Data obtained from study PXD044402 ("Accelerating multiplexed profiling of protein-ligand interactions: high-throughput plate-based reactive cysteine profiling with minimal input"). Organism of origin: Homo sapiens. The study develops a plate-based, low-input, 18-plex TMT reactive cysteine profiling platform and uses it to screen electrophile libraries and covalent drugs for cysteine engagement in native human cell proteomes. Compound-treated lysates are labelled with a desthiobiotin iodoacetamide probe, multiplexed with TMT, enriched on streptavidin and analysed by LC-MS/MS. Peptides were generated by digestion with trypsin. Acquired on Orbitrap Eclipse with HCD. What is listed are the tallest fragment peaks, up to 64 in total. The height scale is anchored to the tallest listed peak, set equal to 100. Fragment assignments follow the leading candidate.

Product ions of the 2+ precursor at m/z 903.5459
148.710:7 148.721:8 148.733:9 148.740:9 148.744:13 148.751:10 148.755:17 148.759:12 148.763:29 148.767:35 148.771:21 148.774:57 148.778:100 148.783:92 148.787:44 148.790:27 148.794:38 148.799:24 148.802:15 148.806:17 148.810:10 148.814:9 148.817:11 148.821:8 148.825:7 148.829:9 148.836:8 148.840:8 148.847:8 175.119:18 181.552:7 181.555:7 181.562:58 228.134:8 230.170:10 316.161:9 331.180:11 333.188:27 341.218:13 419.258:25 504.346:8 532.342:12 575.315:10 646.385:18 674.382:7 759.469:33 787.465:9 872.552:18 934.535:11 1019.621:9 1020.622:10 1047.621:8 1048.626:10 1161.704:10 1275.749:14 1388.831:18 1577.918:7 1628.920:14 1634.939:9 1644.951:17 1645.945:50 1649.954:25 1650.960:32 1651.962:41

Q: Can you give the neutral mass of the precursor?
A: With 1.00728 as the proton mass, (m/z − 1.00728) × 2 = 1805.077 Da.

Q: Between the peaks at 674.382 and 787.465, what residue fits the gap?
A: The gap is 113.083, which matches leucine or isoleucine (L/I), residue mass 113.084.

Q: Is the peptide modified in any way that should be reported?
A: Yes, record a TMTpro tag on the N-terminus.

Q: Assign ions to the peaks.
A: 175.119: y1; 333.188: y3; 575.315: y5; 674.382: y6; 787.465: y7; 934.535: y8; 1047.621: y9; 419.258: b1; 532.342: b2; 646.385: b3; 759.469: b4; 872.552: b5; 1019.621: b6; 316.161: y3-NH3; 504.346: a2; 1020.622: b6+i; 1048.626: y9+i

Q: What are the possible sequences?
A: (+304.21)-NLNLIFIVLETGR (0.99)

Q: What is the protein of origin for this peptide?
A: SOSS complex subunit B1 (NABP2, Q9BQ15), residues 16 to 28.

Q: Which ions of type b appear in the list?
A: b1, b2, b3, b4, b5 and b6.

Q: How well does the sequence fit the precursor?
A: The calculated m/z comes out at 903.5441, for an error of +2.0 ppm.